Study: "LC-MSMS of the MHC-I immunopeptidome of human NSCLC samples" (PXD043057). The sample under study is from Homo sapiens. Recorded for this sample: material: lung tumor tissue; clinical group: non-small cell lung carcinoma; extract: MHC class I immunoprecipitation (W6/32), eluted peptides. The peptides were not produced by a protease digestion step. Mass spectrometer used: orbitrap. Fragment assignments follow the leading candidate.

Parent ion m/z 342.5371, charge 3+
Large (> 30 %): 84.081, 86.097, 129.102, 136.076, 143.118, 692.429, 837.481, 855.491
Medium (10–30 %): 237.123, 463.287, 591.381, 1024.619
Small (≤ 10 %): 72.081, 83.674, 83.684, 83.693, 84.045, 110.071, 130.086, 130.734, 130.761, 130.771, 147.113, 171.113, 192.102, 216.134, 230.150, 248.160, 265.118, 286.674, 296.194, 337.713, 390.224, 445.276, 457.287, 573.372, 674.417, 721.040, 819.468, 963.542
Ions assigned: 84.081 is Imm-K-NH3, 86.097 is Imm-L/I, 129.102 is y1-H2O, 130.086 is y1-NH3, 136.076 is Imm-Y, 143.118 is a2, 147.113 is y1, 171.113 is b2, 216.134 is int KS, 230.150 is y2-H2O, 237.123 is int YT-CO, 248.160 is y2, 265.118 is int YT, 296.194 is y5++, 337.713 is y6-H2O++, 445.276 is y4-H2O, 463.287 is y4, 573.372 is y5-H2O, 591.381 is y5, 674.417 is y6-H2O, 692.429 is y6, 837.481 is y7-H2O, 855.491 is y7
Best match: GLYTKSKTK [99%]
Mods: none
Calculated mass: 1024.5917 Da
Error: -2.2 ppm
Matched intensity: 85%
Cleavages seen: 6 of 8
From protein: Polynucleotide 5'-hydroxyl-kinase NOL9 (NOL9, Q5SY16)
Protein positions: 455-463
Organism: Homo sapiens
Precursor neutral mass: 1024.589 Da